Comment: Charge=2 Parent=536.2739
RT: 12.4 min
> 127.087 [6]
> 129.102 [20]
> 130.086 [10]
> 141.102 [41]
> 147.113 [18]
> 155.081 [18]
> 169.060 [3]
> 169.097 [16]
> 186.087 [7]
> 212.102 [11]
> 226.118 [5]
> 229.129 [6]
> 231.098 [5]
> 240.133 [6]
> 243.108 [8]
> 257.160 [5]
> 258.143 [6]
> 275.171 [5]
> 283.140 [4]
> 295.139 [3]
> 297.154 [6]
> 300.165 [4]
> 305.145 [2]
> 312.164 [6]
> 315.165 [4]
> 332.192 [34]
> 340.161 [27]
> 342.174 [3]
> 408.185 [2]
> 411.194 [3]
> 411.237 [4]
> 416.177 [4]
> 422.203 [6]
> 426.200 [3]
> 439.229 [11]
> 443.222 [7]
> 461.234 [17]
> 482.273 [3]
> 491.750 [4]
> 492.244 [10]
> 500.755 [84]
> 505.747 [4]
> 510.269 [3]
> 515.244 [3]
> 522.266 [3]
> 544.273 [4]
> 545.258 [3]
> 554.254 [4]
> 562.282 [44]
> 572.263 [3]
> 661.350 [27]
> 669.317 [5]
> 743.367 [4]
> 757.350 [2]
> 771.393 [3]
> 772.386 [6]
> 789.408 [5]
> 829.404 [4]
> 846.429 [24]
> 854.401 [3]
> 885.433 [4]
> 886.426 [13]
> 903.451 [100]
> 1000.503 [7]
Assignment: APGGQVTEGQK (99%)
Formula: C44H74N14O17 | Theoretical neutral mass: 1070.5356 Da | Intensity explained: 89% | Bond coverage: 10 of 10 | Observed mass: 1070.533 Da | Stretches of unproven order: none
Peak labels: 127.087 internal PG-CO; 129.102 y1-H2O; 130.086 y1-NH3; 141.102 a2; 147.113 y1; 155.081 internal PG; 169.097 b2; 186.087 internal GQ; 212.102 internal PGG; 226.118 b3; 231.098 internal TE; 243.108 internal GGQ; 257.160 y2-H2O; 258.143 y2-NH3; 275.171 y2; 283.140 b4; 315.165 y3-NH3; 332.192 y3; 340.161 internal PGGQ; 342.174 internal GGQV; 411.194 b5; 416.177 internal TEGQ; 439.229 internal PGGQV; 443.222 y4-H2O; 461.234 y4; 482.273 a6; 491.750 y10-H2O^2+; 492.244 y10-NH3^2+; 500.755 y10^2+; 510.269 b6; 544.273 y5-H2O; 545.258 y5-NH3; 562.282 y5; 661.350 y6; 771.393 y7-H2O; 772.386 y7-NH3; 789.408 y7; 829.404 y8-NH3; 846.429 y8; 885.433 y9-H2O; 886.426 y9-NH3; 903.451 y9; 1000.503 y10

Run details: Sample details: run type: standard. Peptides were fragmented with HCD. No biological sample was used; the peptides were synthesised.